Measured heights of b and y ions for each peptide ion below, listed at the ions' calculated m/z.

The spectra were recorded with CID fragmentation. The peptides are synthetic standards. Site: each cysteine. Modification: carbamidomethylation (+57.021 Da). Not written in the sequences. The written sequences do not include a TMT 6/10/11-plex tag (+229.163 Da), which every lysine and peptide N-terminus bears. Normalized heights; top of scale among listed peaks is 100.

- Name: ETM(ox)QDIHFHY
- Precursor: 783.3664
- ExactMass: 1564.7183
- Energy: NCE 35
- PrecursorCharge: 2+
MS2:
[692.829, 100] b9++
[850.381, 42] b5+
[716.352, 36] y5+
[1247.593, 34] b8+
[624.300, 28] b8++
[550.766, 25] b7++
[319.140, 24] y2+
[1100.524, 24] b7+
[963.465, 20] b6+
[466.208, 12] y3+
[603.267, 12] y4+
[359.213, 3] b1+
[604.264, 3] y9++
[735.354, 3] b4+
[460.260, 2] b2+
[831.378, 2] y6+
[1207.520, 2] y9+
[553.740, 1] y8++
[607.296, 1] b3+

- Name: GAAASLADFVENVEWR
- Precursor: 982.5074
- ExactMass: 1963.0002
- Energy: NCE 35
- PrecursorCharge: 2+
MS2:
[1606.786, 100] y14+
[886.483, 56] b8+
[1078.532, 51] y8+
[1264.596, 21] y10+
[587.335, 18] b5+
[361.198, 17] y2+
[358.229, 14] b2+
[700.419, 14] b6+
[703.352, 14] y5+
[771.456, 14] b7+
[500.303, 12] b4+
[1603.817, 12] b14+
[931.463, 11] y7+
[1132.620, 11] b10+
[1193.559, 11] y9+
[429.266, 10] b3+
[1033.552, 10] b9+
[1464.712, 10] y12+
[1261.663, 8] b11+
[768.378, 7] y13++
[1535.749, 7] y13+
[1377.680, 6] y11+
[589.309, 4] y4+
[803.897, 4] y14++
[832.395, 4] y6+
[1375.706, 4] b12+
[1789.896, 4] b15+
[287.192, 3] b1+
[490.241, 3] y3+
[1474.774, 3] b13+
[1677.823, 3] y15+
[539.769, 1] y8++

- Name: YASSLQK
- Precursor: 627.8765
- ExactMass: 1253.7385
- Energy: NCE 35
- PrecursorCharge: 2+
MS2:
[862.520, 100] y6+
[791.482, 67] y5+
[393.234, 56] b1+
[376.276, 55] y1+
[464.271, 43] b2+
[504.334, 37] y2+
[704.450, 36] y4+
[879.477, 36] b6+
[551.303, 30] b3+
[751.419, 25] b5+
[617.418, 22] y3+
[638.335, 21] b4+

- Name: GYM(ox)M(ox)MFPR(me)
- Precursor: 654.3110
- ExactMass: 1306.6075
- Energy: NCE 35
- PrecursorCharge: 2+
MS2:
[1022.435, 100] b6+
[564.296, 24] y4+
[875.366, 24] b5+
[286.187, 23] y2+
[1119.487, 23] b7+
[597.290, 20] b3+
[744.326, 17] b4+
[450.255, 16] b2+
[1021.430, 14] y7+
[433.256, 12] y3+
[711.332, 11] y5+
[858.367, 11] y6+
[189.135, 10] y1+
[287.192, 9] b1+
[511.219, 6] y7++
[356.169, 2] y5++
[429.687, 2] y6++

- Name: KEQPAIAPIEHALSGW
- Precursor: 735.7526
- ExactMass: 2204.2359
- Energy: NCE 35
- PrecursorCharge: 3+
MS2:
[768.464, 100] b10++
[598.874, 63] b7++
[836.993, 40] b11++
[422.768, 29] b3++
[563.355, 29] b6++
[703.942, 29] b9++
[872.512, 26] b12++
[506.813, 20] b5++
[358.739, 14] b2++
[670.331, 11] y6+
[1009.510, 11] y9+
[1196.740, 11] b7+
[647.400, 9] b8++
[844.529, 9] b3+
[533.272, 6] y5+
[716.471, 6] b2+
[1080.547, 6] y10+
[1125.703, 6] b6+
[1361.721, 6] y13+
[349.151, 3] y3+
[462.235, 3] y4+
[471.295, 3] b4++
[929.054, 3] b13++

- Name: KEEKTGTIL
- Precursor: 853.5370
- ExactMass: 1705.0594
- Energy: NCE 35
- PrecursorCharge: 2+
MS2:
[731.448, 100] b7++
[787.990, 79] b8++
[716.471, 21] b2+
[680.924, 20] b6++
[587.428, 19] b1+
[601.889, 14] b4++
[845.513, 14] b3+
[652.413, 13] b5++
[990.603, 13] y7+
[861.561, 12] y6+
[1119.646, 12] y8+
[1202.771, 3] b4+
[560.327, 1] y8++

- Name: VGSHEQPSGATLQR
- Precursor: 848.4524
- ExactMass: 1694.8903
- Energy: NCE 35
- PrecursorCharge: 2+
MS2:
[829.453, 100] y8+
[867.452, 79] b6+
[739.394, 76] b5+
[957.511, 59] y9+
[1367.666, 55] y13+
[1223.613, 31] y11+
[610.351, 29] b4+
[1086.554, 29] y10+
[1521.786, 27] b13+
[473.292, 17] b3+
[329.239, 16] b1+
[761.397, 14] b13++
[1179.596, 11] b10+
[1310.645, 11] y12+
[645.368, 10] y6+
[386.260, 9] b2+
[517.309, 9] y4+
[732.400, 8] y7+
[1051.537, 8] b8+
[1393.727, 8] b12+
[684.337, 7] y13++
[590.301, 6] b10++
[640.825, 6] b11++
[1280.643, 6] b11+
[416.262, 5] y3+
[612.310, 4] y11++
[655.826, 4] y12++
[697.367, 4] b12++
[964.505, 4] b7+
[1108.558, 4] b9+
[482.756, 3] b7++
[554.783, 3] b9++
[588.346, 3] y5+
[303.178, 2] y2+
[526.272, 2] b8++

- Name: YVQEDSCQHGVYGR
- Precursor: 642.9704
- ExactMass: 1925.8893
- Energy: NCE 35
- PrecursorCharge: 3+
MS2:
[551.294, 100] y5+
[864.430, 77] b5+
[688.353, 73] y6+
[532.241, 58] y9++
[766.854, 43] b11++
[620.361, 36] b3+
[848.385, 32] b12++
[395.204, 30] y3+
[589.754, 28] y10++
[717.319, 28] b10++
[344.680, 27] y6++
[749.403, 25] b4+
[876.896, 25] b13++
[767.839, 23] y13++
[492.302, 22] b2+
[1239.551, 17] b8+
[951.462, 16] b6+
[494.272, 15] y4+
[816.411, 15] y7+
[393.234, 12] b1+
[232.140, 10] y2+
[718.305, 10] y12++
[1111.493, 10] b7+
[488.725, 8] y8++
[976.442, 5] y8+
[654.275, 4] y11++
[247.640, 3] y4++
[276.150, 3] y5++
[1063.474, 3] y9+
[408.709, 2] y7++
[1178.501, 1] y10+
[1307.543, 1] y11+

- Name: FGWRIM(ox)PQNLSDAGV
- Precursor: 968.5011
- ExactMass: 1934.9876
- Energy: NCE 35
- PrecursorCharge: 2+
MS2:
[845.932, 100] b12++
[881.451, 36] b13++
[1036.560, 24] b6+
[900.442, 19] y9+
[909.962, 17] b14++
[744.903, 10] b10++
[889.525, 10] b5+
[776.440, 7] b4+
[788.419, 7] b11++
[377.239, 5] b1+
[620.339, 5] b3+
[688.361, 5] b9++
[1559.763, 5] y14+
[1261.671, 2] b8+
[1488.798, 2] b10+